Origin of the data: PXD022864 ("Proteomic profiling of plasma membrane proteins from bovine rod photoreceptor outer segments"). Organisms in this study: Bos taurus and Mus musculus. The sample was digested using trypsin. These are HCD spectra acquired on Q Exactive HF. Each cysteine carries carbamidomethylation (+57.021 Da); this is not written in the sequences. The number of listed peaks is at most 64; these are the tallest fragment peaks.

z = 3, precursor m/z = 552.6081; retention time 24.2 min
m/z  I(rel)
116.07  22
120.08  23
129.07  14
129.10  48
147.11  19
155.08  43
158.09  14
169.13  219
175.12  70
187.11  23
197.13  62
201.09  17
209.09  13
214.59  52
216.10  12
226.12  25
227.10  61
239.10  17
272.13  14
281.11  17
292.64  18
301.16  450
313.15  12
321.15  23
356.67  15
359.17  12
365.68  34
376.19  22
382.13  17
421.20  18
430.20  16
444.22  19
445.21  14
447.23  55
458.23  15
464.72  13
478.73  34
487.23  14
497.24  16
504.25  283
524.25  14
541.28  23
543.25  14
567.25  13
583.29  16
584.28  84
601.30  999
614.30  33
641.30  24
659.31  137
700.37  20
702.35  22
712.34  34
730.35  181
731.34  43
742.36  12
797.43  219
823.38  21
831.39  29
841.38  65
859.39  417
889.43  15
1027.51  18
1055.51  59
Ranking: {"KGGGGTGSGAEPVPGASNR": "secure, 99%"}
Modified residues: none; Chemical formula: C66H110N24O26; Monoisotopic mass: 1654.8023 Da; Mass error: +0.1 ppm; Matched intensity: 89%; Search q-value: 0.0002; Precursor neutral mass: 1654.802 Da
Fragment ions:
175.12  y1
376.19  y3
447.23  y4
504.25  y5
601.30  y6
301.16  y6 2+
700.37  y7
797.43  y8
458.23  b6
659.31  b9
730.35  b10
365.68  b10 2+
859.39  b11
430.20  b11 2+
478.73  b12 2+
1055.51  b13
158.09  y1-NH3
272.13  y2-NH3
359.17  y3-NH3
487.23  y5-NH3
583.29  y6-H2O
226.12  b3-NH3
497.24  b7-H2O
584.28  b8-H2O
292.64  b8-H2O 2+
641.30  b9-H2O
321.15  b9-H2O 2+
712.34  b10-H2O
356.67  b10-H2O 2+
841.38  b11-H2O
421.20  b11-H2O 2+
702.35  a10
831.39  a11
1027.51  a13
129.07  int. GA
155.08  int. PG
169.13  int. PV-CO
197.13  int. PV
201.09  int. AE
209.09  int. EP-H2O
216.10  int. GGT
227.10  int. EP
313.15  int. PGAS